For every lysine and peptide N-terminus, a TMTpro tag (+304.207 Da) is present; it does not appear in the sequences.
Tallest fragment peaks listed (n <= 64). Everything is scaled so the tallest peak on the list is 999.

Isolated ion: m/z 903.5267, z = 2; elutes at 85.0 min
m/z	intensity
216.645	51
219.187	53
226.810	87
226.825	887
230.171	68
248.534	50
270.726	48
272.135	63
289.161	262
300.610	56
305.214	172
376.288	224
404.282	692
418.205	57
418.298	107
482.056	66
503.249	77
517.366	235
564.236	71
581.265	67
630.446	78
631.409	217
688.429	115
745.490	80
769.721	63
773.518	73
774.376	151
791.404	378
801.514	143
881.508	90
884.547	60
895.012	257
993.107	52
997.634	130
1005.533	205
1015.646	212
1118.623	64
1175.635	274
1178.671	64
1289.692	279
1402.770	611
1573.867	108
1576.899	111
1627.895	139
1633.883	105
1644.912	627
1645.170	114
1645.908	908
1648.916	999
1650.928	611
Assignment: VLNGITLPIYENR (almost certain)
Mods: only the fixed ones; Formula: C76[13C]7H137N19[15N]2O23; Monoisotopic mass: 1805.0372 Da; Share of listed intensity explained: 48%; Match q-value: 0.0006; Protein match: Phosphate import ATP-binding protein PstB (pstB, Q6MMH0); Measured neutral mass: 1805.039 Da
Ion assignments:
216.645	51	unknown
219.187	53	unknown
226.810	87	unknown
226.825	887	unknown
230.171	68	unknown
248.534	50	unknown
270.726	48	unknown
272.135	63	y2-NH3
289.161	262	y2
300.610	56	unknown
305.214	172	cleaved tag
376.288	224	a1
404.282	692	b1
418.205	57	y3
418.298	107	unknown
482.056	66	unknown
503.249	77	int. PIYE
517.366	235	b2
564.236	71	y4-NH3
581.265	67	y4
630.446	78	unknown
631.409	217	b3
688.429	115	b4
745.490	80	unknown
769.721	63	unknown
773.518	73	a5
774.376	151	y6-NH3
791.404	378	y6
801.514	143	b5
881.508	90	unknown
884.547	60	b6-H2O
895.012	257	p-NH3++
993.107	52	unknown
997.634	130	b7-H2O
1005.533	205	y8
1015.646	212	b7
1118.623	64	y9
1175.635	274	y10
1178.671	64	unknown
1289.692	279	y11
1402.770	611	y12
1573.867	108	unknown
1576.899	111	unknown
1627.895	139	unknown
1633.883	105	unknown
1644.912	627	unknown
1645.170	114	unknown
1645.908	908	unknown
1648.916	999	unknown
1650.928	611	unknown

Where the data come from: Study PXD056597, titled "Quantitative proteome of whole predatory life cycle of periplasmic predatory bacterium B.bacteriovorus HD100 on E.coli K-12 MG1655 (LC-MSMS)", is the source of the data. Organism of origin: Bdellovibrio bacteriovorus HD100. Recorded for this sample: strain: HD100 and K-12 MG1655; material: cell pellet; genotype: wild type; medium: Ca/HEPES buffer. For digestion, trypsin was used. Acquired on Orbitrap Fusion Lumos.